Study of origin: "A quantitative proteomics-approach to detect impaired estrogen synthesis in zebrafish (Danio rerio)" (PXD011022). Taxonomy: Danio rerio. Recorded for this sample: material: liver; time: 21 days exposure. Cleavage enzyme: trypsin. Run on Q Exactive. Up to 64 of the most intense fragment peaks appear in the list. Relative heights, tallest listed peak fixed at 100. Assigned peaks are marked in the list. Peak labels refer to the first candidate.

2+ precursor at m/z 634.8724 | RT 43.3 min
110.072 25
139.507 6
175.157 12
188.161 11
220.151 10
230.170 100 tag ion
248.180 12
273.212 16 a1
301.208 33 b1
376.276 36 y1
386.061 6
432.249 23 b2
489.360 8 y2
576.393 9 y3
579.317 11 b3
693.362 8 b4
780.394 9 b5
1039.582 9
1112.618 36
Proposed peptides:
  (tmt)-AMFNSLK(tmt) - 0.99
Mods: a TMT 6/10/11-plex tag on the N-terminus and a TMT 6/10/11-plex tag on K7 | Mass error: -4.9 ppm | Share of listed intensity explained: 67% | Precursor neutral mass: 1267.730 Da | Stretches of unproven order: none